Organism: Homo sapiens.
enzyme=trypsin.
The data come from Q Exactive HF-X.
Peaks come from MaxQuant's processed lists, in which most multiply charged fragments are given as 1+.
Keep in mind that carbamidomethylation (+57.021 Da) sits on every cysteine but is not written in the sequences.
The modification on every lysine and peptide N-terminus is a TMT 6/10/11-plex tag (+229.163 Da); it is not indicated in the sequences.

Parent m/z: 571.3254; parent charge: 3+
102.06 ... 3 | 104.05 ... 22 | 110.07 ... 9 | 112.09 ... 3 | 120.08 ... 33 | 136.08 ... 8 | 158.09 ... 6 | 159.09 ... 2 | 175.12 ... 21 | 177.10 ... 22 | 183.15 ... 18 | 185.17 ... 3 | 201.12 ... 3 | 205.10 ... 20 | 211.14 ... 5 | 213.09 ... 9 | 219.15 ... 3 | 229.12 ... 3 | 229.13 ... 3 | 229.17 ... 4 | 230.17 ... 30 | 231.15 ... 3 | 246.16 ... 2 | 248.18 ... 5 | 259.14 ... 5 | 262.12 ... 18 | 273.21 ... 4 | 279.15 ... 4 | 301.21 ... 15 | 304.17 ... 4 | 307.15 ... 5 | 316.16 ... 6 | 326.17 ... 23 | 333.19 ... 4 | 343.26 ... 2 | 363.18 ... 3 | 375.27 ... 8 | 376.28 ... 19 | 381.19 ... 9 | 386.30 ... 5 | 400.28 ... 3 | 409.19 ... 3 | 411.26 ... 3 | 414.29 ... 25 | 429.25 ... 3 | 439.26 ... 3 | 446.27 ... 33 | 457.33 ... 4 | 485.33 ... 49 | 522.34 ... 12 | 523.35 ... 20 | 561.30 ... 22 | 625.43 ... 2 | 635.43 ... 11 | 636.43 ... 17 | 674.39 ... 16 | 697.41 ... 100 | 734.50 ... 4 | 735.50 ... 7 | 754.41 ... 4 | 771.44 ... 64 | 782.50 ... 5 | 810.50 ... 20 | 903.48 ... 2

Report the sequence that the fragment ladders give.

From precursor m/z 571.3254 and charge 3+, the neutral mass comes to 1710.954 Da.

The y series is read from the C-terminus and starts from water plus a proton (19.018):
y1 175.12: +156.10 = R
y2 246.16: +71.04 = A
y3 333.19: +87.03 = S
y4 446.27: +113.08 = L/I
y5 561.30: +115.03 = D
y6 674.39: +113.09 = L/I
y7 771.44: +97.05 = P
MH+ exceeds the last y ion by 940.52, corresponding to an unassigned stretch

b series, read from the N-terminus, beginning at a proton (1.007):
b1 301.21: +300.20 = A with the terminal +229.16
b2 414.29: +113.08 = L/I
b3 485.33: +71.04 = A
b5 697.41: +212.08 = tentatively D + P, order unknown
b6 810.50: +113.09 = L/I

Given the precursor mass, the b ion at 810.50 and the y ion at 771.44 break bonds that are 131.03 apart: M

What the steps support is ALA<212.08>LMPLDLSAR; they leave the rest open. Leu and Ile weigh the same, so both are written L.

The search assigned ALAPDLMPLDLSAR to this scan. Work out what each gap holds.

- PD: calculated 212.080, observed 212.08
Total: 1710.954 Da calculated, 1710.954 Da from the precursor.

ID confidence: 0.99
Explained peaks: 175.12 [y1+ +R], 246.16 [y2+ +A], 333.19 [y3+ +S], 446.27 [y4+ +L], 561.30 [y5+ +D], 674.39 [y6+ +L], 771.44 [y7+ +P], 301.21 [b1+ +A], 414.29 [b2+ +L], 485.33 [b3+ +A], 697.41 [b5+ +PD], 810.50 [b6+ +L], 158.09 [y1-NH3+], 229.13 [y2-NH3+], 316.16 [y3-NH3+], 429.25 [y4-NH3+], 754.41 [y7-NH3+], 273.21 [a1+], 386.30 [a2+], 457.33 [a3+], 782.50 [a6+], 183.15 [internal-PL-CO], 201.12 [internal-LS], 211.14 [internal-PL], 213.09 [internal-PD], 229.12 [internal-DL], 326.17 [internal-PDL], 439.26 [internal-PLDL], 104.05 [imm. M], 112.09 [imm. R-NH3], 230.17 [cleaved tag]